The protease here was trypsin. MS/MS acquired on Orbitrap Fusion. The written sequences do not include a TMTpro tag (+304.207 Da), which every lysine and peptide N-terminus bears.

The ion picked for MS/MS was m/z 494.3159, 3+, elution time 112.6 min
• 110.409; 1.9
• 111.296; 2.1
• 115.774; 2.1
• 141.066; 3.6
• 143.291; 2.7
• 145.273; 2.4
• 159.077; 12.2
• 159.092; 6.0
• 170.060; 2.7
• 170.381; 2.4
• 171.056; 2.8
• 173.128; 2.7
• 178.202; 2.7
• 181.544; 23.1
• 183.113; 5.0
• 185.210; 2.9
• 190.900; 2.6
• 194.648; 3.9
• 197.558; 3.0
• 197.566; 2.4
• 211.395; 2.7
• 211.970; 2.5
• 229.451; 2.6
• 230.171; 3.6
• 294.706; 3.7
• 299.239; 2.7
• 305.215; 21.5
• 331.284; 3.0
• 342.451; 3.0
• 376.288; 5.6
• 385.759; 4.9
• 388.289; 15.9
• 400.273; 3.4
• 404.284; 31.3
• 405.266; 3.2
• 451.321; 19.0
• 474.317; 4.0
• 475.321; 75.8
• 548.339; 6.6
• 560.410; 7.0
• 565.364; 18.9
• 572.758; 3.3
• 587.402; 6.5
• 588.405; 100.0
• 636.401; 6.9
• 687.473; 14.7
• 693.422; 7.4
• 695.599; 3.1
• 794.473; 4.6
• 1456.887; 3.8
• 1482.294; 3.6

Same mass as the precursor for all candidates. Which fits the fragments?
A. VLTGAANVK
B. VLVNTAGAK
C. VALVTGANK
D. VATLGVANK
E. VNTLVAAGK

Which one? C, VALVTGANK. Looking at matched b and y ions, we get 2 for A, 2 for B, 9 for C, 5 for D and 2 for E.

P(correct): 99%
Interpreted peaks: 451.321 [y1+] | 565.364 [y2+] | 636.401 [y3+] | 693.422 [y4+] | 794.473 [y5+] | 404.284 [b1+] | 475.321 [b2+] | 588.405 [b3+] | 687.473 [b4+] | 548.339 [y2-NH3+] | 376.288 [a1+] | 560.410 [a3+] | 141.066 [internal-TG-H2O] | 159.077 [internal-TG] | 305.215 [tag ion]